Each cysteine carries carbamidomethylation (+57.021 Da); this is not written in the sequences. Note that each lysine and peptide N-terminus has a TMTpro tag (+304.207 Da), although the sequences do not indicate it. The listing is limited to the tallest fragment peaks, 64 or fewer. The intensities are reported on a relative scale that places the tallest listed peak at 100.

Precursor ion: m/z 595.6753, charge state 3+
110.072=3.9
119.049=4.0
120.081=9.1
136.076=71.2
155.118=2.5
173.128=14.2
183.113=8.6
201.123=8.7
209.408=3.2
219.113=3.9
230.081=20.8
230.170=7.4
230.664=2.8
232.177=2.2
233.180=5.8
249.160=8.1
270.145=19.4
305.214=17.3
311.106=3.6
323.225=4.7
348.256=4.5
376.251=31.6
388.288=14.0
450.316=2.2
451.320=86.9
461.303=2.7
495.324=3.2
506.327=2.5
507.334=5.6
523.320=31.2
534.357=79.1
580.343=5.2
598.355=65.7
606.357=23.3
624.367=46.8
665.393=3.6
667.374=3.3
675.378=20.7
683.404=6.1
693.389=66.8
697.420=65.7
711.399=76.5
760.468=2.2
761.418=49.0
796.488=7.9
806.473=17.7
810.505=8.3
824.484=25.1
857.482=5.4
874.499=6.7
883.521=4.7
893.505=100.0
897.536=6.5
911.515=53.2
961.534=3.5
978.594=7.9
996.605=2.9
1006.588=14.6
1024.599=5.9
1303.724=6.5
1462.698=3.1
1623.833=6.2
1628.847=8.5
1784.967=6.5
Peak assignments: 451.32 = y1, 598.36 = y2, 761.42 = y3, 874.50 = y4, 961.53 = y5, 376.25 = b1, 523.32 = b2, 624.37 = b3, 711.40 = b4, 824.48 = b5, 911.52 = b6, 1024.60 = b7, 534.36 = y2-CH4SO, 580.34 = y2-H2O, 697.42 = y3-CH4SO, 810.51 = y4-CH4SO, 857.48 = y4-NH3, 897.54 = y5-CH4SO, 606.36 = b3-H2O, 693.39 = b4-H2O, 806.47 = b5-H2O, 893.51 = b6-H2O, 1006.59 = b7-H2O, 348.26 = a1, 495.32 = a2, 683.40 = a4, 796.49 = a5, 883.52 = a6, 996.61 = a7, 173.13 = int SL-CO, 183.11 = int SL-H2O, 201.12 = int SL, 311.11 = int YM[+15.9949], 120.08 = Imm-F, 136.08 = Imm-Y, 305.21 = cleaved tag
What it could be:
- AFTSLSLYM[+15.9949]K: near certain
Calculated mass: 1784.0039 Da; Error: +0.1 ppm; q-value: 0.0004; Source protein: Laminin subunit alpha-4 (LAMA4, A0A9F2R0Q6); Residues: 859-868; Precursor neutral mass: 1784.004 Da; Residues the ladder does not order: none

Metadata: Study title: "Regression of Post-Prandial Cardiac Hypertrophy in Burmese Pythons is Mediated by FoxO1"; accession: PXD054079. The biological source of the sample is Python bivittatus. Conditions of this sample: material: heart ventricle tissue; mixed: pooled feeding timepoints (TMT multiplex). The digesting enzyme was trypsin. The experiment used Q Exactive HF-X as its mass spectrometer. Processing: isotope clusters collapsed and converted to charge 1; other peaks left as measured.